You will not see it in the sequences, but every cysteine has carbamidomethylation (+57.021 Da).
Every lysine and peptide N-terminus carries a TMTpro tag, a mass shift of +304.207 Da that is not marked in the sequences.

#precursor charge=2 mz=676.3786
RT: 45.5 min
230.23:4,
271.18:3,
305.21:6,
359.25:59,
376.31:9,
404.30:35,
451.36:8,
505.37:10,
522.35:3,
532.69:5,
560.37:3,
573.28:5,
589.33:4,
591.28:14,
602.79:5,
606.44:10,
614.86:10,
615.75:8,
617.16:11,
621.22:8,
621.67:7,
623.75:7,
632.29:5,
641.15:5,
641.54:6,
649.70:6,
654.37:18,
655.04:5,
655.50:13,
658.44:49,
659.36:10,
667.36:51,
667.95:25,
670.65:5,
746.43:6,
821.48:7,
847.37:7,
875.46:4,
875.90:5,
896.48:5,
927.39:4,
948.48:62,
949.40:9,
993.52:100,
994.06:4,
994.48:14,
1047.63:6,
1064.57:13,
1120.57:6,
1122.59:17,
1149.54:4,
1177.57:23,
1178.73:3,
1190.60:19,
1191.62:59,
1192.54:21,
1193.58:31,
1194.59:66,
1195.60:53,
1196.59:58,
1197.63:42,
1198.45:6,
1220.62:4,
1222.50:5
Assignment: VTTSQGDALR - near certain, 99%
Modified residues: only the fixed ones; Chemical formula: C50[13C]7H99N15[15N]2O20; Calculated mass: 1350.7428 Da; Explained intensity: 39%; Bond coverage: 8 of 9; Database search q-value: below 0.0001; Order not shown by the fragments: G6-D7
Fragment ions: y2-NH3 271.18 | y3 359.25 | a1 376.31 | b1 404.30 | b2 505.37 | b3 606.44 | y6 659.36 | p-H2O²⁺ 667.36 | y7 746.43 | b5 821.48 | y8 847.37 | y9 948.48 | y9 13C 949.40 | b7 993.52 | b8-NH3 1047.63 | b8 1064.57 | b9 1177.57 | b9 13C 1178.73

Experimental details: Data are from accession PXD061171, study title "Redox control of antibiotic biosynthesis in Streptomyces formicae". The sample comes from Streptomyces formicae. Recorded for this sample: material: whole-cell biomass; medium: SFM agar; time: 5 days growth. Peptides were generated by digestion with trypsin. Mass spectrometer Orbitrap Eclipse, fragmentation CID. The fragment scans are low resolution (about ±0.5 m/z).